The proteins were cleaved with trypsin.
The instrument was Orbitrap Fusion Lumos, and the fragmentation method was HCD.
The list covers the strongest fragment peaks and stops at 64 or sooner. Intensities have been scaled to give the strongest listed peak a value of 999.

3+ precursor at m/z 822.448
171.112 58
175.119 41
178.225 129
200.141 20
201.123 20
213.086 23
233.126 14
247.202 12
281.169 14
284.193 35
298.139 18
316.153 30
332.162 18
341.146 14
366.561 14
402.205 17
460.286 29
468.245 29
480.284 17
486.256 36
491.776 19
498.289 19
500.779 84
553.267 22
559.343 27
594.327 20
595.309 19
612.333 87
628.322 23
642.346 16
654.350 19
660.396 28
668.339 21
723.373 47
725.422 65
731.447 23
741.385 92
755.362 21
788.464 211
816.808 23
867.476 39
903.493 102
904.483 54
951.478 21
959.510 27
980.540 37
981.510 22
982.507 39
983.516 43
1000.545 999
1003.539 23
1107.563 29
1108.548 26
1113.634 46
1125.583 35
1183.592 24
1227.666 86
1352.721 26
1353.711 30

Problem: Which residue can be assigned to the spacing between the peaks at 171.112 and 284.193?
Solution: gap=113.081; residue=leucine or isoleucine (L/I); residue mass=113.084

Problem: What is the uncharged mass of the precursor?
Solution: The value is 2464.322 Da, the product of (m/z − 1.00728) and 3.

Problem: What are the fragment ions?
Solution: 175.119 -> y1 +R; 460.286 -> y4 +SVV; 660.396 -> y6 +TV; 731.447 -> y7 +A; 788.464 -> y8 +G; 903.493 -> y9 +D; 1000.545 -> y10 +P; 500.779 -> y10^2; 1113.634 -> y11 +I; 1227.666 -> y12 +N; 171.112 -> b2 +AV; 284.193 -> b3 +L; 486.256 -> b5 +SD; 741.385 -> b8 +PSA; 1125.583 -> b12; 1352.721 -> b14 +IN; 983.516 -> y10-NH3; 491.776 -> y10-H2O^2; 468.245 -> b5-H2O; 723.373 -> b8-H2O; 1107.563 -> b12-H2O; 201.123 -> internal LS; 213.086 -> internal DP; 298.139 -> internal LSD-H2O; 316.153 -> internal LSD; 341.146 -> internal PDGA; 612.333 -> internal PLSSIN

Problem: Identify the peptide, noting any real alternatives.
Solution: AVLSDPSAPLSSINIPDGATVSVVR (secure, 99%)

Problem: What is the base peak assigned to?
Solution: Peak m/z 1000.545 -> y10: the last 10 residues (PDGATVSVVR), charge 1+.